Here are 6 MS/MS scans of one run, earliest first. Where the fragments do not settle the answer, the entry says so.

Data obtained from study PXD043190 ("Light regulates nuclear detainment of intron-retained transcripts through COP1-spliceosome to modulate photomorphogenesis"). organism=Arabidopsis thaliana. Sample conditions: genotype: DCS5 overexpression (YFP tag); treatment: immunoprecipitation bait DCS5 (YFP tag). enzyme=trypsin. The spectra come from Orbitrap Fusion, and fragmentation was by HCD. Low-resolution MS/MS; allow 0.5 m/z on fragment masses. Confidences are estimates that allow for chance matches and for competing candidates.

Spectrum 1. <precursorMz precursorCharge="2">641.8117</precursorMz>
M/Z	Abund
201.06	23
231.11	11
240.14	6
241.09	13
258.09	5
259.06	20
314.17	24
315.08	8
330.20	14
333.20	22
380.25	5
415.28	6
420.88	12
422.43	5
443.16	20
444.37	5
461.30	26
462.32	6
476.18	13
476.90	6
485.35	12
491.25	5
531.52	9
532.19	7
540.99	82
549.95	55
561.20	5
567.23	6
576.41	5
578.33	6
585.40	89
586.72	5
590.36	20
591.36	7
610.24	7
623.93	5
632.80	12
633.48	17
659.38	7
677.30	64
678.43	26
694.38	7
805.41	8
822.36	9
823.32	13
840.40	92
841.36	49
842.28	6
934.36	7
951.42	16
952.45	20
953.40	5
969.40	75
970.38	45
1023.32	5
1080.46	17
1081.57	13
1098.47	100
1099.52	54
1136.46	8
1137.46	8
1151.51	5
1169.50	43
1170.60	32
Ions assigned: y3 333.20; y4 461.30; y5 590.36; y6 677.30; y7 840.40; y7++ 420.88; y8 969.40; y8++ 485.35; y9 1098.47; y9++ 549.95; y10 1169.50; y10++ 585.40; b3 314.17; b4 443.16; b7 822.36; b10 1136.46; y2-H2O 258.09; y2-NH3 259.06; y6-H2O 659.38; y6-H2O++ 330.20; y7-NH3 823.32; y8-H2O 951.42; y8-NH3 952.45; y9-H2O 1080.46; y10-H2O 1151.51; a4 415.28; a5 578.33; y8-H2O++ or b8++ 476.18; precursor-H2O++ 632.80; y4 13C 462.32; y5 13C 591.36; y6 13C 678.43; y7 13C 841.36; y8-NH3 13C 953.40; y8 13C 970.38; y9-H2O 13C 1081.57; y9 13C 1099.52; y10 13C 1170.60
Call: LAEEYSEKGEK, very high
Theoretical neutral mass: 1281.6089 Da

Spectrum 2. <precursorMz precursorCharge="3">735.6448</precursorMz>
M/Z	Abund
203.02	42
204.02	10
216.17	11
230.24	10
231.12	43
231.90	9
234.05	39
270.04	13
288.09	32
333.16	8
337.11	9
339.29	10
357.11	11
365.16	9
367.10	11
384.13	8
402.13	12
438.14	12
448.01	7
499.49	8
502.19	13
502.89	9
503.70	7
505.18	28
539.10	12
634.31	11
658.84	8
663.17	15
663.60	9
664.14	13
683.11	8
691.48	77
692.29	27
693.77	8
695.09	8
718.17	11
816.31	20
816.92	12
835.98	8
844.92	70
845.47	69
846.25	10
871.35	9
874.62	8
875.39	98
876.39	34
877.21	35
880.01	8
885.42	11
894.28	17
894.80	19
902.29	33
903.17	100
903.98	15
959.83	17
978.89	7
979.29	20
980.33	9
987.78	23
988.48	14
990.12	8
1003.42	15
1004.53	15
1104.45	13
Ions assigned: y2 234.05; y3 333.16; y4 448.01; y5 505.18; y9 875.39; y9++ 438.14; y10 1003.42; y10++ 502.19; y11 1104.45; y13++ 663.17; y16++ 816.31; y17++ 844.92; y18++ 902.29; y19++ 959.83; y20++ 987.78; b2 231.12; b3 288.09; b4 402.13; y17-H2O++ 835.98; y20-H2O++ 978.89; b3-H2O 270.04; b4-H2O 384.13; a2 203.02; y6 or y12++ 634.31; y14++ or y7 691.48; y9 13C 876.39
Call: DDGNN(deam)GYSGGYTKPSGEGDVSK, moderate

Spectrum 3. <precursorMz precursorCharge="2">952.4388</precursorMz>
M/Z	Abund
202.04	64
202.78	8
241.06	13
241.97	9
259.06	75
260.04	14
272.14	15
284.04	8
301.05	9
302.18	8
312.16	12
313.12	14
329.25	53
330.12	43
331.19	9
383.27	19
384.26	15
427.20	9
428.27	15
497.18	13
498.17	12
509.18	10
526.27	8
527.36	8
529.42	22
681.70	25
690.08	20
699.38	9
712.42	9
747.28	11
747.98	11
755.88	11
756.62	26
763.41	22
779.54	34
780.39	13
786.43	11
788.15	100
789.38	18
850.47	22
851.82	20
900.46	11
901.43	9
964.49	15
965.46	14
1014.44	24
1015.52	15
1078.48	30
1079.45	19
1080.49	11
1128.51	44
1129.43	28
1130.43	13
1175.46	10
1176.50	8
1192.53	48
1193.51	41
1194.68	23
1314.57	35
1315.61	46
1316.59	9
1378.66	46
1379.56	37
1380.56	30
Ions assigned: y2 272.14; y3 329.25; y4 428.27; y5 529.42; y7 763.41; y8 850.47; y9 964.49; y10 1078.48; y11 1192.53; y12 1378.66; y12++ 690.08; y14++ 788.15; b2 202.04; b3 259.06; b5 427.20; b6 526.27; b7 712.42; b3-H2O 241.06; b4-NH3 313.12; b6-NH3 509.18; b4-H2O or y3-NH3 312.16; y10 13C 1079.45; y11 13C 1193.51; y12 13C 1379.56
Call: NSGAPVWNNNSSM(ox)TVGPR, very high
Theoretical neutral mass: 1902.8643 Da

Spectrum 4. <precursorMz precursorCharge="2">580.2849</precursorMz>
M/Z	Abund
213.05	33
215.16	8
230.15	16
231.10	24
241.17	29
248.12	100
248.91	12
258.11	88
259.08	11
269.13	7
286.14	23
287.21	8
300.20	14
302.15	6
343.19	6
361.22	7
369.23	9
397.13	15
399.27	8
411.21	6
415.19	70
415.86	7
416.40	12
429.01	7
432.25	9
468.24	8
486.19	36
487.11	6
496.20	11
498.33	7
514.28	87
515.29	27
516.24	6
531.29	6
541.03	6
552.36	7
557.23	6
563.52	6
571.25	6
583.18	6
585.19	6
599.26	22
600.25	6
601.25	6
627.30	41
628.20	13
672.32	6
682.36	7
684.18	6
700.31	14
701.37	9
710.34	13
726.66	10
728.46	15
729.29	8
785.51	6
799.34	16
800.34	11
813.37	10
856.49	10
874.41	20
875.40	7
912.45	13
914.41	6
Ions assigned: y2 248.12; y3 361.22; y8 874.41; b2 286.14; b4 498.33; b5 585.19; b6 700.31; b7 799.34; b8 912.45; y2-H2O 230.15; y2-NH3 231.10; y3-H2O 343.19; b2-NH3 269.13; b6-H2O 682.36; a2 258.11; a6 672.32; precursor-H2O++ 571.25; b7 13C 800.34; y8 13C 875.40
Call: WVPDSDVITQ, very high
Theoretical neutral mass: 1158.5557 Da

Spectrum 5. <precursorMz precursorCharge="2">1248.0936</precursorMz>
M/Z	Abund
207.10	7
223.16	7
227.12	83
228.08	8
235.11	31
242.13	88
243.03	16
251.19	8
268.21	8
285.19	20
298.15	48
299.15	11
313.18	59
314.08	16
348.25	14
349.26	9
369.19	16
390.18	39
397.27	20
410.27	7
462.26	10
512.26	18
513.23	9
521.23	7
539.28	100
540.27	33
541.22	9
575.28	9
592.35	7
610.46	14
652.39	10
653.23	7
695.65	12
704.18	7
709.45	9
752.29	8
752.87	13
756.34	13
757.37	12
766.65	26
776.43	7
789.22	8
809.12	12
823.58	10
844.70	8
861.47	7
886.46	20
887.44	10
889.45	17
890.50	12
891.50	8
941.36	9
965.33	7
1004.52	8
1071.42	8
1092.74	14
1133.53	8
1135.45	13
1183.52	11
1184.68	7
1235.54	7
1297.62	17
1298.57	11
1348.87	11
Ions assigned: y2 313.18; y4 539.28; y5 652.39; y7 886.46; b3 242.13; b5 410.27; b7 610.46; b8 709.45; y4-H2O 521.23; b7-H2O 592.35; b13-H2O 1235.54; a4 285.19; y4 13C 540.27; y7 13C 887.44
Call: AGLAPAEVDEDGKEINPHIPEYM, high
Theoretical neutral mass: 2494.1686 Da

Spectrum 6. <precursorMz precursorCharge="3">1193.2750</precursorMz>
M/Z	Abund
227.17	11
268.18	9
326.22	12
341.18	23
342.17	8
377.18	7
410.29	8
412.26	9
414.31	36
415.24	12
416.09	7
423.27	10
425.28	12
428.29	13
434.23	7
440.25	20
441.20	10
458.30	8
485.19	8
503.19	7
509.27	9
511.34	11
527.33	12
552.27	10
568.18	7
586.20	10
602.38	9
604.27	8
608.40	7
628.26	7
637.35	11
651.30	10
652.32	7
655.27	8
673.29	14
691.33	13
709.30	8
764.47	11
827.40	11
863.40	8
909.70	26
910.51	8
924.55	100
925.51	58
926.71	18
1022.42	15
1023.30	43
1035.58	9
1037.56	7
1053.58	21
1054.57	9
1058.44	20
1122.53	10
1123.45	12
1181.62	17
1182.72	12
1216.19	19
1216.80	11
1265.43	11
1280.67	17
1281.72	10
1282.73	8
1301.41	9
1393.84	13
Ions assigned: y4 414.31; y6 602.38; y8 827.40; y9 924.55; y10 1053.58; y10++ 527.33; y11 1181.62; y12 1280.67; y13 1393.84; y17++ 909.70; y20++ 1058.44; y21++ 1122.53; y24++ 1265.43; b4 377.18; b5 434.23; b8 709.30; y10-H2O 1035.58; b6-H2O 503.19; b7-H2O 604.27; b8-H2O 691.33; y4 13C 415.24; y9 13C 925.51; y10 13C 1054.57; y11 13C 1182.72; y12 13C 1281.72
Call: SSDSGSTSPTAAVSVEAPEPVEVIVKEPPQSTPAVK, high
Theoretical neutral mass: 3576.8047 Da